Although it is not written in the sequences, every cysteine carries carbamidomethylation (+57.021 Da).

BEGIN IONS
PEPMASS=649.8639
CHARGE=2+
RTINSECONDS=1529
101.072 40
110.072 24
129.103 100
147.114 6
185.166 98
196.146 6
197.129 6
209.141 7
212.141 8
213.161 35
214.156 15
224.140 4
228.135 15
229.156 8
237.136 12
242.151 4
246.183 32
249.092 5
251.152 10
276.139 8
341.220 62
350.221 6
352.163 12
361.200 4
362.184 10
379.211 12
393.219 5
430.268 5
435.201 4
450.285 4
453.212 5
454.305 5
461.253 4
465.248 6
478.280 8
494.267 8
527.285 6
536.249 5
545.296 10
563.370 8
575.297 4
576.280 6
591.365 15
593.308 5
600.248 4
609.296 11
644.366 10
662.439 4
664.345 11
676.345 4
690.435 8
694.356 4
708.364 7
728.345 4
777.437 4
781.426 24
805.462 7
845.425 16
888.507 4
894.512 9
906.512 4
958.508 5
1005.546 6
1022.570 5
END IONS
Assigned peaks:
mz,ion
185.166,a2
341.220,b3
101.072,imm. Q
213.161,b2
246.183,y2
110.072,imm. H
781.426,y7-CH4SO
845.425,y7
228.135,internal VQ
214.156,internal QI-CO
591.365,b5
379.211,internal QIH
352.163,internal HVD
237.136,internal HV
609.296,y5
644.366,y6-CH4SO
545.296,y5-CH4SO
251.152,internal IH
894.512,y8-CH4SO
690.435,b6
563.370,a5
478.280,internal VQIH
276.139,internal M(ox)K
494.267,y4
229.156,y2-NH3
209.141,internal HV-CO
708.364,y6
805.462,b7
465.248,internal IHVD
350.221,internal IHV
1022.570,y9-CH4SO
249.092,internal TM(ox)
453.212,internal HVDT
430.268,y4-CH4SO
454.305,b4
958.508,y8
393.219,y3
888.507,b8-H2O
662.439,a6
906.512,b8
242.151,internal QI
Proposed sequence: LVQIHVDTM(ox)KV - confident, 99%
Modified residues: oxidation on M9
Theoretical neutral mass: 1297.7064 Da
Mass error: +5.3 ppm
Protein match: Deoxynucleoside triphosphate triphosphohydrolase SAMHD1 (SAMHD1, Q9Y3Z3)
Protein positions: 107-117

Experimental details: The sample material stems from Homo sapiens. Fragmented by HCD.